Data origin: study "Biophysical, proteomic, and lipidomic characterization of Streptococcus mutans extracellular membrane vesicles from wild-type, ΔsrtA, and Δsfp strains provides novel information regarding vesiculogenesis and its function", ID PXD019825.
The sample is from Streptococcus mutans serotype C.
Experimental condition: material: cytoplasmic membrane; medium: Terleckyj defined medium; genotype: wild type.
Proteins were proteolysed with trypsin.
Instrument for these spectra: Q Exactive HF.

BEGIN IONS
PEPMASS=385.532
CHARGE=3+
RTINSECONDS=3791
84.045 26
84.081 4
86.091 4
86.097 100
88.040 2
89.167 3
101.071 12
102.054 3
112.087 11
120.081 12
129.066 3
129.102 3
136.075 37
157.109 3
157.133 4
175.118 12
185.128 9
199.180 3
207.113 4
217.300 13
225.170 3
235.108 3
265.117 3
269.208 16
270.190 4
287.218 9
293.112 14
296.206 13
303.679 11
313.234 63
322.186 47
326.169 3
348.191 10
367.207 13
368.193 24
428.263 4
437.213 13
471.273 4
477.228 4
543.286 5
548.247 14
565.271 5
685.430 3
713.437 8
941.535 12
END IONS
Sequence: LAYEIQDFR (prob. 0.99)
Mods: none | Calculated monoisotopic mass: 1153.5768 Da | Source protein: Small ribosomal subunit protein bS6 (rpsF, Q8DSD7) | Protein positions: 48-56 | Stretches of unproven order: L1-A2
Explained peaks:
  84.045 Imm-E-H2O
  86.097 Imm-L/I
  88.040 Imm-D
  101.071 Imm-Q
  102.054 Imm-E
  112.087 Imm-R-NH3
  120.081 Imm-F
  136.075 Imm-Y
  157.109 y1-H2O
  157.133 a2
  175.118 y1
  185.128 b2
  207.113 int(AY-CO)
  235.108 int(AY)
  265.117 int(YE-CO)
  293.112 int(YE)
  322.186 y2
  348.191 b3
  437.213 y3
  477.228 b4
  548.247 y4-NH3
  565.271 y4